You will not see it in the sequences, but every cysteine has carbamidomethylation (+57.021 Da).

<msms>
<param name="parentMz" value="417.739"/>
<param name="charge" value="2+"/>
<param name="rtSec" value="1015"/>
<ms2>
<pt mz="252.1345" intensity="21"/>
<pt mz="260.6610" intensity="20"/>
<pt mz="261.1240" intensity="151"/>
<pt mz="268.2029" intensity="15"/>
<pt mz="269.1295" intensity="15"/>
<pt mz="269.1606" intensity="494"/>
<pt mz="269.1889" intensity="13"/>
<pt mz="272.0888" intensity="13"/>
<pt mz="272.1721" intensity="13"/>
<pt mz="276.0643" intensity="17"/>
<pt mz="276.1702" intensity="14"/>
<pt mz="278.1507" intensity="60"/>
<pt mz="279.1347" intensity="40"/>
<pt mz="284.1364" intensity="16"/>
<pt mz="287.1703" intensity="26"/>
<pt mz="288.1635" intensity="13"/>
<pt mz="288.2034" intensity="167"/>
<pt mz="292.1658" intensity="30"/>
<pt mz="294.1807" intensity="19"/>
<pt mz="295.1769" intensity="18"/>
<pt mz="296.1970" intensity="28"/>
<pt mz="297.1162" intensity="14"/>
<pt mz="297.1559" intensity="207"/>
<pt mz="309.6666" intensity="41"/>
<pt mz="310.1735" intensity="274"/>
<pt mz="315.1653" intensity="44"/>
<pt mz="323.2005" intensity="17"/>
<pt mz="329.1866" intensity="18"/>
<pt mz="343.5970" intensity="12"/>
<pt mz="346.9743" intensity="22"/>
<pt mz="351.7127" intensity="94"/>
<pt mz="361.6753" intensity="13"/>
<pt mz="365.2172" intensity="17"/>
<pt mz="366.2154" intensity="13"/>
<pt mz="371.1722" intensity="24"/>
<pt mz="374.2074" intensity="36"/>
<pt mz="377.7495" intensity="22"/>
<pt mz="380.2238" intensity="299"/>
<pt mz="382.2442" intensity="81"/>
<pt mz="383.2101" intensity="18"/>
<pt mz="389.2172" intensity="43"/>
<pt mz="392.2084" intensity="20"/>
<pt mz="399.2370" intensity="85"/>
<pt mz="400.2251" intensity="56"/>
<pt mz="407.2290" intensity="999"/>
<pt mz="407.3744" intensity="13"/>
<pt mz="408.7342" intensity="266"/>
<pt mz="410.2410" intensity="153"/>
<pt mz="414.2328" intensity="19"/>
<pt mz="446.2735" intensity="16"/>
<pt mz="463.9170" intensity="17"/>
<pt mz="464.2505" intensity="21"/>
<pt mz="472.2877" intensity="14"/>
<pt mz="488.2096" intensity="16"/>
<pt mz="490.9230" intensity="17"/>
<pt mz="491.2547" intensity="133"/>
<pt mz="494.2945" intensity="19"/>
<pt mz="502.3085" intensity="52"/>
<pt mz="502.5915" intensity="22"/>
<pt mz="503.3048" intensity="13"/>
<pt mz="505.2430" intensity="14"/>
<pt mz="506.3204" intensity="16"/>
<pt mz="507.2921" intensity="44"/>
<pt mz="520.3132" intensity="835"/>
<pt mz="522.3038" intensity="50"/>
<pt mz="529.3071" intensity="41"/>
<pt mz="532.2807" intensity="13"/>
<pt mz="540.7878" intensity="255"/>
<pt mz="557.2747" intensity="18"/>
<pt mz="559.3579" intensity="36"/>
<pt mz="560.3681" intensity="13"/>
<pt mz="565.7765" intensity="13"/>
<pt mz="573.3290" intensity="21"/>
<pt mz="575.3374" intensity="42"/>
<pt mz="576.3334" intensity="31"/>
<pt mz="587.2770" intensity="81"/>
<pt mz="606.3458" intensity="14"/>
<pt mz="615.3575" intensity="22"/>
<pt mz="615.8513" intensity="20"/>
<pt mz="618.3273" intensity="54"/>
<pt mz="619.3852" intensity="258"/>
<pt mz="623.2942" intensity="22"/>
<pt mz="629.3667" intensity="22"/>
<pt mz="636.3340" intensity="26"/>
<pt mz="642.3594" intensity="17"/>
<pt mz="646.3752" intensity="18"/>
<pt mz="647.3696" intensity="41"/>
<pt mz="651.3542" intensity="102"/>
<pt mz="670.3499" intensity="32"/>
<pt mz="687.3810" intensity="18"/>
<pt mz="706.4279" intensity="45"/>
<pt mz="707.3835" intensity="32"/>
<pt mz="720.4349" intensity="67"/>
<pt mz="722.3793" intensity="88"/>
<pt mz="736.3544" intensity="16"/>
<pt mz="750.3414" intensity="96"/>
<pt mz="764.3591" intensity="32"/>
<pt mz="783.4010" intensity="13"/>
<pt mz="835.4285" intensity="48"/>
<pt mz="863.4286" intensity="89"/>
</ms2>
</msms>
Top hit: GGTVLPYK
Match confidence: confident
PTMs: none; Intensity explained: 54%; Cleavages seen: 5 of 7; Stretches of unproven order: Y7-K8
Annotated peaks:
260.6610,y4(2+)
261.1240,int(PY)
287.1703,a4
292.1658,y2-H2O
297.1559,b4-H2O
310.1735,y2
315.1653,b4
351.7127,y6-H2O(2+)
374.2074,int(LPY)
380.2238,y7-H2O(2+)
389.2172,y3-H2O
407.2290,y3
408.7342,p-H2O(2+)
410.2410,b5-H2O
507.2921,b6-H2O
520.3132,y4
619.3852,y5
670.3499,b7-H2O
720.4349,y6

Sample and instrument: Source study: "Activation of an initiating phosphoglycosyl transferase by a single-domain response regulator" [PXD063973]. The sample is from Myxococcus xanthus DK 1622. Recorded for this sample: strain: DK1622 background; material: cells. Digestion was done with trypsin. The peptide ions were fragmented by HCD; the mass spectrometer was Orbitrap Exploris 480.